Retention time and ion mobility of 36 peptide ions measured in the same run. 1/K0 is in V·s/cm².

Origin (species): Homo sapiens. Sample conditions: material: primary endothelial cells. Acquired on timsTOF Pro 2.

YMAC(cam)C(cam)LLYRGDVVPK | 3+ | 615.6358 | 34.3 min | 0.912
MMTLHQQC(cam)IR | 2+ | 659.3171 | 14.7 min | 0.955
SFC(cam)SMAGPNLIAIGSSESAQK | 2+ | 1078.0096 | 44.8 min | 1.203
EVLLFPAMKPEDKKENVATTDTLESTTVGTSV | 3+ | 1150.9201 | 47.6 min | 1.184
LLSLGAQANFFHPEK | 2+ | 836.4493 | 43.1 min | 1.163
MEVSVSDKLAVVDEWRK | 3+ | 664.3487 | 37.5 min | 0.941
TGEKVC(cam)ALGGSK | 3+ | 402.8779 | 8.3 min | 0.759
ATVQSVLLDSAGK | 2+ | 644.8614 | 30.6 min | 0.963
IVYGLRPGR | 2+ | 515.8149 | 14.8 min | 0.886
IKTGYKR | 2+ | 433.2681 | 5.1 min | 0.786
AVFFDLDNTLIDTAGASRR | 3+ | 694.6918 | 53.4 min | 0.966
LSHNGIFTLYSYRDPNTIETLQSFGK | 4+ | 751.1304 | 50.9 min | 0.988
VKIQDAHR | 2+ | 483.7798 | 6.0 min | 0.846
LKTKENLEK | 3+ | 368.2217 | 5.9 min | 0.712
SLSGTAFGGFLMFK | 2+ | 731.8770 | 59.1 min | 1.001
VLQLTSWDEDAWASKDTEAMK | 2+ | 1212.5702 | 44.9 min | 1.308
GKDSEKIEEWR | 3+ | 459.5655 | 10.6 min | 0.786
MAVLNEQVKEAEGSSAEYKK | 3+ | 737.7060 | 18.7 min | 0.999
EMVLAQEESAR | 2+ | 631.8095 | 16.5 min | 0.938
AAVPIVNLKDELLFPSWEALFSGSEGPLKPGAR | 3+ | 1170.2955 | 62.0 min | 1.336
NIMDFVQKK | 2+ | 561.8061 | 26.7 min | 0.901
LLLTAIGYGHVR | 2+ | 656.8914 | 35.7 min | 1.030
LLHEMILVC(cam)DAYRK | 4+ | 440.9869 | 31.5 min | 0.779
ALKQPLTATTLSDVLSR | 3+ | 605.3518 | 42.9 min | 0.843
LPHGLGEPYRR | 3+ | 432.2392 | 12.8 min | 0.734
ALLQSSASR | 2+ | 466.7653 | 10.8 min | 0.828
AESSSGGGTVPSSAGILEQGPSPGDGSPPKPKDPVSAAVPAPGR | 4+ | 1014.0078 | 32.8 min | 1.083
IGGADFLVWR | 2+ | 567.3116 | 49.8 min | 0.851
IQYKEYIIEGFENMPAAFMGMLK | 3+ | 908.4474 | 62.3 min | 1.005
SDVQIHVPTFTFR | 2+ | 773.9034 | 45.4 min | 1.048
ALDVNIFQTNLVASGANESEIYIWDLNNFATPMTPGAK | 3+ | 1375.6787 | 62.7 min | 1.244
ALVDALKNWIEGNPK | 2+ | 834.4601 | 55.8 min | 1.126
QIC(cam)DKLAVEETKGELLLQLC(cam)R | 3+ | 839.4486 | 44.2 min | 1.054
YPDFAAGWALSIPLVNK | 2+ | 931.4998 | 61.2 min | 1.150
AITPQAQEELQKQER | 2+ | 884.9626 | 13.7 min | 1.102
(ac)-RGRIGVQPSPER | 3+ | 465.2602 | 14.4 min | 0.770